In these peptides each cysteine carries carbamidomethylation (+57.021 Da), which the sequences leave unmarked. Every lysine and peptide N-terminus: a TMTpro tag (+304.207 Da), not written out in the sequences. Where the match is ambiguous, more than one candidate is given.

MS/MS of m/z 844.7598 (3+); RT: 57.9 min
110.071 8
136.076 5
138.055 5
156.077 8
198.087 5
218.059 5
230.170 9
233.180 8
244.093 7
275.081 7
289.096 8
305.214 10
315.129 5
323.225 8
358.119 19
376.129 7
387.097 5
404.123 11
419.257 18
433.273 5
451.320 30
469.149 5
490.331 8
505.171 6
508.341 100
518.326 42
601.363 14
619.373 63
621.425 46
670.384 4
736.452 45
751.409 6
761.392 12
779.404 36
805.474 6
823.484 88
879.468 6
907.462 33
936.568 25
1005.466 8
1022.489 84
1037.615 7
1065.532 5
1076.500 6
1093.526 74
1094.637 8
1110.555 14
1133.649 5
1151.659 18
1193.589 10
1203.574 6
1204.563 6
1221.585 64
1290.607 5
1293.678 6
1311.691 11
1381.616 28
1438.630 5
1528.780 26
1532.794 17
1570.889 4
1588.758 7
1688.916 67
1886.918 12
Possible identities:
  NVTCQDAQCGGTLSDLGK - confident, 99%
Modified residues: only the fixed ones; Formula: C91[13C]14H176N26[15N]4O37S2; Theoretical neutral mass: 2531.2605 Da; Error: -1.2 ppm; Explained intensity: 80%; Backbone bonds with an ion: 17 of 17; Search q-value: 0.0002; Measured neutral mass: 2531.258 Da
Peak assignments: 508.341 (y2), 823.484 (y5), 1022.489 (b6), 1093.526 (b7), 1221.585 (b8), 619.373 (b3), 621.425 (y3), 736.452 (y4), 518.326 (b2), 779.404 (b4), 907.462 (b5), 451.320 (y1), 1381.616 (b9), 936.568 (y6), 1151.659 (y9), 419.257 (b1), 601.363 (b3-H2O), 761.392 (b4-H2O), 404.123 (internal-CQD), 1311.691 (y10), 305.214 (intact tag), 1193.589 (a8), 289.096 (internal-CQ), 1005.466 (b6-NH3), 1094.637 (y8), 490.331 (a2), 244.093 (internal-QD), 1037.615 (y7), 376.129 (internal-CGGT), 275.081 (internal-CGG), 1204.563 (b8-NH3), 879.468 (a5), 751.409 (a4), 805.474 (y5-H2O), 505.171 (internal-TCQD), 1203.574 (b8-H2O), 1293.678 (y10-H2O), 1076.500 (b7-NH3), 1133.649 (y9-H2O), 1065.532 (a7), 315.129 (internal-QDA), 1438.630 (b10), 218.059 (internal-CG)

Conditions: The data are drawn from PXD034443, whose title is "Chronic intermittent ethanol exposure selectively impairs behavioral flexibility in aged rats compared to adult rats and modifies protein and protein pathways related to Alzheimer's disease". Material from Rattus norvegicus was analysed. Experimental condition: material: hippocampus; time: aged (70 weeks old at start); tmt mix: ethanol gavage and water gavage rats; fraction: 22. The proteins had been digested by trypsin. The mass spectrometer used for acquisition was Q Exactive HF.